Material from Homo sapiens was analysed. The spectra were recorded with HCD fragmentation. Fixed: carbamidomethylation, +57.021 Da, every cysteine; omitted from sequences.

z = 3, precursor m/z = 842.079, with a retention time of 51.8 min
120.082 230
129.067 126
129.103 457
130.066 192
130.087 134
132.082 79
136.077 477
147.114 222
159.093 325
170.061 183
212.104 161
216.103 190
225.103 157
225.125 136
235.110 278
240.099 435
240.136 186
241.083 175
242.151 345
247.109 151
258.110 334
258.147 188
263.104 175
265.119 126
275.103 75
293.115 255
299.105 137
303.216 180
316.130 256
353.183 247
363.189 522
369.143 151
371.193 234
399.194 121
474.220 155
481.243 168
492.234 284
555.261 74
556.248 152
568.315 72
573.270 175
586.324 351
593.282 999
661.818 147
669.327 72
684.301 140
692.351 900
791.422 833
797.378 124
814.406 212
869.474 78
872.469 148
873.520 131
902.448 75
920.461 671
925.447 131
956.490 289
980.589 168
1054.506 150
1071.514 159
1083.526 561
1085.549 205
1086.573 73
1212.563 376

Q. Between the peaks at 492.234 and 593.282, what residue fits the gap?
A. A difference of 101.048 is observed; it matches threonine (T), residue mass 101.048.

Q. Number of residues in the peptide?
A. Its length is 20 residues.

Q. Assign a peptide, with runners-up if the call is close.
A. WEKELQQELQEYEVVTESEK
Confidence: secure

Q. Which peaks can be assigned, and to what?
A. {"147.11": "y1+", "363.19": "y3+", "492.23": "y4+", "593.28": "y5+", "692.35": "y6+", "791.42": "y7+", "920.46": "y8+", "1083.53": "y9+", "1212.56": "y10+", "316.13": "b2+", "573.27": "b4+", "814.41": "b6+", "1071.51": "b8+", "129.10": "y1-H2O+", "130.09": "y1-NH3+", "258.15": "y2-H2O+", "130.07": "y2-NH3++", "474.22": "y4-H2O+", "902.45": "y8-H2O+", "661.82": "y11-H2O++", "555.26": "b4-H2O+", "556.25": "b4-NH3+", "669.33": "b5-NH3+", "797.38": "b6-NH3+", "399.19": "b6-NH3++", "925.45": "b7-NH3+", "240.10": "internal QE-H2O", "242.15": "internal LQ", "258.11": "internal QE", "265.12": "internal EY-CO", "275.10": "internal EY-H2O", "293.12": "internal EY", "353.18": "internal ELQ-H2O", "371.19": "internal ELQ", "136.08": "immonium Y", "159.09": "immonium W"}

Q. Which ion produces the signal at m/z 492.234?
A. The signal at m/z 492.234 is annotated y4+: the last 4 residues (ESEK), charge 1+.

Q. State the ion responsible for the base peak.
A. The annotation at m/z 593.282 is y5+, which stands for the last 5 residues (TESEK), charge 1+.